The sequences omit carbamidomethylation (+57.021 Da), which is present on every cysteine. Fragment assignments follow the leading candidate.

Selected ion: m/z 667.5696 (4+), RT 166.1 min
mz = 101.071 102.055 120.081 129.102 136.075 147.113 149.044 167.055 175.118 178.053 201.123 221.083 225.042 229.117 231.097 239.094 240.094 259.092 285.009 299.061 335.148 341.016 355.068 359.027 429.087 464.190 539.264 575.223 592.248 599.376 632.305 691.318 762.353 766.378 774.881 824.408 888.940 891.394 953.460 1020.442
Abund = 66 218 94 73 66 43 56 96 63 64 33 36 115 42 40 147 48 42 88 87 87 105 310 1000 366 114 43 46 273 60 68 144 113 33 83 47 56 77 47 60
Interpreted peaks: 592.248: y4 | 102.055: E immonium | 691.318: y5 | 464.190: y3 | 762.353: y6 | 335.148: y2 | 774.881: b13 2+ | 891.394: y7 | 129.102: b2 2+ | 101.071: Q immonium | 175.118: y1 | 1020.442: y8 | 888.940: b15 2+ | 953.460: b16 2+ | 824.408: b14 2+ | 575.223: y4-NH3 | 539.264: b9 2+
Possible sequences:
1) KKM[Oxidation]ESDLTQLQTEVEEAVQECR | almost certain, 99%
Modifications: oxidation on M3
Molecular formula: C108H183N31O43S2
Precursor error: -1.3 ppm
Matched intensity: 35%
Cleavages seen: 11 of 21
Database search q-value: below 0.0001
Source protein: Myosin-6 (Myh6, Q02566)
Protein positions: 1730-1751
Organism: Mus musculus
Measured neutral mass: 2666.249 Da

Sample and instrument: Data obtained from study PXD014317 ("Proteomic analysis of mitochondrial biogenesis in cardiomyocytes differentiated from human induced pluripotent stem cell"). The study's record names Homo sapiens and Mus musculus. Sample details: material: heart; time: adult (90 days); extract: mitochondria-enriched protein extract. Protein digestion was performed with trypsin. Measured on Q Exactive.